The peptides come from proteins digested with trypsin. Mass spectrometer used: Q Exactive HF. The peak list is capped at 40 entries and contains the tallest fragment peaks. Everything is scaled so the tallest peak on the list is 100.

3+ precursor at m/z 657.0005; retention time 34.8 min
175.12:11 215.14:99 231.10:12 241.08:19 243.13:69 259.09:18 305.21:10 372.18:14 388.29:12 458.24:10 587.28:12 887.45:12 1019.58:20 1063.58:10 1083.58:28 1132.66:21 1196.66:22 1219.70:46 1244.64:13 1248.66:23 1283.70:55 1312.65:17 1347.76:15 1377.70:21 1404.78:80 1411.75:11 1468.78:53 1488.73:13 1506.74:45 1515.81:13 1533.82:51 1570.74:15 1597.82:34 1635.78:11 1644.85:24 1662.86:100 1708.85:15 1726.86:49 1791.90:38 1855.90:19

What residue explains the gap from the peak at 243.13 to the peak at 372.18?
The spacing comes out at 129.05. That corresponds to glutamate (E), residue mass 129.04.

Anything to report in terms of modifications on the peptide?
Yes, namely a TMTpro tag on K9 and oxidation on M12.

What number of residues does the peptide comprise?
A total of 14 residues.

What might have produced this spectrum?
LEEEGQSLK[TMTpro]EEM[Oxidation]AR 99%

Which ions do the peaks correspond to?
{"1662.86": "y12-CH4SO", "215.14": "a2", "1404.78": "y10-CH4SO", "243.13": "b2", "1283.70": "y8", "1468.78": "y10", "1533.82": "y11-CH4SO", "1726.86": "y12", "1219.70": "y8-CH4SO", "1791.90": "y13-CH4SO", "1597.82": "y11", "1083.58": "y6", "1196.66": "y7", "1132.66": "y7-CH4SO", "1019.58": "y6-CH4SO", "1855.90": "y13", "241.08": "int EE-H2O", "259.09": "int EE", "1708.85": "y12-H2O", "1347.76": "y9-CH4SO", "372.18": "b3", "587.28": "y5-CH4SO", "231.10": "int EE-CO", "175.12": "y1", "1411.75": "y9", "458.24": "y4-CH4SO", "305.21": "intact tag"}